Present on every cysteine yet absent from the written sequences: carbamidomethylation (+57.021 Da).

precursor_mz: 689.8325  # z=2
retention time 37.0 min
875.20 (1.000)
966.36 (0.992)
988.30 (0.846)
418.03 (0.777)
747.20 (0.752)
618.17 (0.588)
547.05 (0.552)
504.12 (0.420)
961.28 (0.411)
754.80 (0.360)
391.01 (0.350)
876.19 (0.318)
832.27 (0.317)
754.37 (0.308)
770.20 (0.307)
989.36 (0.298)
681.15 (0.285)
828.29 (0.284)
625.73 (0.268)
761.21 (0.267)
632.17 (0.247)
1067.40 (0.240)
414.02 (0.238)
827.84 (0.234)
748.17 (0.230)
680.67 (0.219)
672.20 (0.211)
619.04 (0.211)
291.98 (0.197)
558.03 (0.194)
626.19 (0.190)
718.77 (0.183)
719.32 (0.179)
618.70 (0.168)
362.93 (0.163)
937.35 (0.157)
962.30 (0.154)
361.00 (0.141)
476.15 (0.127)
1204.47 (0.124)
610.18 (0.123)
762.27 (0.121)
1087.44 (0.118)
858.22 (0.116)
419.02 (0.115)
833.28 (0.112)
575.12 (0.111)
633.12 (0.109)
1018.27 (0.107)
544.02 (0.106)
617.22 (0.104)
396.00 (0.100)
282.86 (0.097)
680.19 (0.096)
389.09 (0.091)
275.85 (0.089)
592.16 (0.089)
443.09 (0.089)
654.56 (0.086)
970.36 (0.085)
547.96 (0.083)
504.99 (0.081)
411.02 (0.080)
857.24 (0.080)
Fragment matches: 291.98 (b(3)) | 361.00 (y(3)) | 391.01 (b(4)) | 418.03 (y(4)) | 419.02 (y(4) 13C) | 476.15 (a(5)) | 504.12 (b(5)) | 504.99 (b(5) 13C) | 547.05 (y(5)) | 547.96 (y(5) 13C) | 618.17 (y(6)) | 625.73 (y(11)^2) | 632.17 (b(6)) | 633.12 (b(6) 13C) | 680.67 (parent-H2O^2) | 747.20 (y(7)) | 748.17 (y(7) 13C) | 761.21 (b(7)) | 762.27 (b(7) 13C) | 832.27 (b(8)) | 833.28 (b(8) 13C) | 857.24 (y(8)-H2O) | 858.22 (y(8)-NH3) | 875.20 (y(8)) | 876.19 (y(8) 13C) | 961.28 (b(9)) | 962.30 (b(9) 13C) | 988.30 (y(9)) | 989.36 (y(9) 13C) | 1018.27 (b(10)) | 1087.44 (y(10)) | 1204.47 (b(12))
Likeliest peptide: GAYVLQEAEGGER [very high]
Calculated monoisotopic mass: 1377.6525 Da
Error: -1.5 ppm
Share of listed intensity explained: 61%
Cleavages seen: 10 of 12
Measured neutral mass: 1377.650 Da

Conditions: This one is from Rhizobium cf. leguminosarum. The sample: material: whole cell lysate; treatment: sulfoquinovose. Peptides were produced with trypsin as the protease. Setup: LTQ Orbitrap Elite, CID. MS2 resolution: low (0.5 m/z tolerance).